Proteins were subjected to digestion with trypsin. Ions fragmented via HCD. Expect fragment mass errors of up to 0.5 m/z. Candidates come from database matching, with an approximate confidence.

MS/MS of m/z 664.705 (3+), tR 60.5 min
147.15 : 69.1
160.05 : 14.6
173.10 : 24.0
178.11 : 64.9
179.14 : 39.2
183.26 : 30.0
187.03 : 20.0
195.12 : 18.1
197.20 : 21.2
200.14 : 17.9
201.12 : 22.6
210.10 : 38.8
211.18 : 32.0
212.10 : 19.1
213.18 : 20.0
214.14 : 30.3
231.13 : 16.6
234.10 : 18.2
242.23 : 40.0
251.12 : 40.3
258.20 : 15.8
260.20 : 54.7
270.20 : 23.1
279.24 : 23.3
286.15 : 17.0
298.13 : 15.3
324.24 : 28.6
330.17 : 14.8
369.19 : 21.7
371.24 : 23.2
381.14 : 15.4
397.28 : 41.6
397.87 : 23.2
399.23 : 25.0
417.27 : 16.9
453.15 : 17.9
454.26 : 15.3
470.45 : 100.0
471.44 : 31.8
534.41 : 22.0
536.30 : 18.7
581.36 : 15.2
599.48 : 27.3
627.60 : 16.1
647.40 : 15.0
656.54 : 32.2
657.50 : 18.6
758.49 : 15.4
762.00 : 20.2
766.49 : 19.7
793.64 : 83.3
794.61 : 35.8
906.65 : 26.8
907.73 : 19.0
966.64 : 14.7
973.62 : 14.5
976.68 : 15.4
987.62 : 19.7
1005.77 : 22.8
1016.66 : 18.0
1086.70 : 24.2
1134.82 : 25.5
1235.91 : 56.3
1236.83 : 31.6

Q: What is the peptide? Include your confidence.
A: IKEGETVTEVIHGEPIIK (99%)

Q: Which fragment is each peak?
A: 147.15 y1+; 260.20 y2+; 470.45 y4+; 599.48 y5+; 656.54 y6+; 793.64 y7+; 397.28 y7++; 906.65 y8+; 1005.77 y9+; 1134.82 y10+; 1235.91 y11+; 242.23 b2+; 371.24 b3+; 279.24 b5++; 987.62 b9+; 1086.70 b10+; 762.00 b14++; 471.44 y4+ isotope; 794.61 y7+ isotope; 907.73 y8+ isotope; 1236.83 y11+ isotope

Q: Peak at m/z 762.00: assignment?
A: The peak at m/z 762.00 is b14++: the first 14 residues (IKEGETVTEVIHGE), charge 2+.